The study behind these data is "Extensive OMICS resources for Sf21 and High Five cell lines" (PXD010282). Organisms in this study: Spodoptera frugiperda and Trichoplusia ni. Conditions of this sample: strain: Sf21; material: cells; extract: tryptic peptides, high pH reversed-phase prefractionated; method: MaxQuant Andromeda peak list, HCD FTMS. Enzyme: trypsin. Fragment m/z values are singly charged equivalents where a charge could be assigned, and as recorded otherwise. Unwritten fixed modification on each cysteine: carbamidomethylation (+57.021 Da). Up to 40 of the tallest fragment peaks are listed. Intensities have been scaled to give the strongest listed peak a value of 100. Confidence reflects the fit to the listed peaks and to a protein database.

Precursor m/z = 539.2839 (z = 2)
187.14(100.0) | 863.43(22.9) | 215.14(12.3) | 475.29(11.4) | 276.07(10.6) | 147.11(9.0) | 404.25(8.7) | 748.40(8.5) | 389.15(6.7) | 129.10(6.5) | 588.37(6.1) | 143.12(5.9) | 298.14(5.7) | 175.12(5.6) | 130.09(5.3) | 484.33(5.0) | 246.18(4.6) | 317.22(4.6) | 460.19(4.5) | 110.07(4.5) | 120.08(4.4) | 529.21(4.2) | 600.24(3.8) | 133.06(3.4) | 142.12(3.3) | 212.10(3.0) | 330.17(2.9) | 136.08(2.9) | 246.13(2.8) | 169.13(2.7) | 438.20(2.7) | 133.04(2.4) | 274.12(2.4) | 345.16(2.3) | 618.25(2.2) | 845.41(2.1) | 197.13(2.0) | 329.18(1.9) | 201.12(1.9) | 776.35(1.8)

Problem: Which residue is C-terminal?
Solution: Lysine (K)

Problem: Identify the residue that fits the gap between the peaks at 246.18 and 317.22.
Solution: Difference 71.04, in line with alanine (A) (residue mass 71.04).

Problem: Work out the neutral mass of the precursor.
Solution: It is 1076.553 Da, since (m/z − 1.00728) × 2 gives that value.

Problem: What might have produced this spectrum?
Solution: TLDCIASAVK
P(correct): 0.99

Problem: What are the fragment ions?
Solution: 187.14 a2, 863.43 y8, 215.14 b2, 475.29 y5, 276.07 internal-DC, 147.11 y1, 404.25 y4, 748.40 y7, 389.15 internal-LDC, 129.10 y1-H2O, 588.37 y6, 130.09 y1-NH3, 246.18 y2, 317.22 y3, 460.19 internal-DCIA, 330.17 b3, 246.13 internal-CI-CO, 133.04 imm. C(cam), 274.12 internal-CI, 345.16 internal-CIA, 845.41 y8-H2O, 197.13 b2-H2O, 329.18 internal-ASAV

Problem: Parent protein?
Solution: Cysteine--tRNA ligase, cytoplasmic (LOC118263278, A0A9R0CVZ2, Spodoptera frugiperda), residues 147 to 156 (not unique: other genes encoding it, 2).